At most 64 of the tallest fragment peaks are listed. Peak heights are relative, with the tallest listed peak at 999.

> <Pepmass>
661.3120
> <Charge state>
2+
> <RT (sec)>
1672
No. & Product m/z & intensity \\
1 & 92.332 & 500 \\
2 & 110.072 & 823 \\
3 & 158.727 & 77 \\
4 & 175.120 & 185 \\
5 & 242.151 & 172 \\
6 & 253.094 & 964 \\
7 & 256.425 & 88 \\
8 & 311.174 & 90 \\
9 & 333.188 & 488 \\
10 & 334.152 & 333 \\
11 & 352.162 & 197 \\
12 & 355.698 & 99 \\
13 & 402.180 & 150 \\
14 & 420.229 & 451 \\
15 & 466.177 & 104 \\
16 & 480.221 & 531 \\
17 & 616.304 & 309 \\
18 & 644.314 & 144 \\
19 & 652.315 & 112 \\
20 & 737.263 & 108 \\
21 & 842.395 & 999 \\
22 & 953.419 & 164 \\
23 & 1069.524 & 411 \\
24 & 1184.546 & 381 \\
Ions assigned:
m/z 842.395: y8
m/z 253.094: b2
m/z 110.072: immonium H
m/z 480.221: b4
m/z 333.188: y3
m/z 1069.524: y10
m/z 1184.546: y11
m/z 334.152: b3-H2O
m/z 616.304: y6
m/z 352.162: b3
m/z 175.120: y1
m/z 953.419: y9-NH3
m/z 652.315: prec-H2O(2+)
Hits: {"HDVQPEPADGTR": 0.99}
Precursor mass error: +2.7 ppm; Taxon: Mus musculus; Residues the ladder does not order: P5-E6, P7-D9, G10-T11

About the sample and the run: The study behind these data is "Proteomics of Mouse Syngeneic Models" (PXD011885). Species of origin: Mus musculus. Experimental condition: strain: RENCA; tumor type: renal cancer; extract: membrane-enriched fraction. Proteins were cut into peptides with trypsin. Setup: Q Exactive, HCD.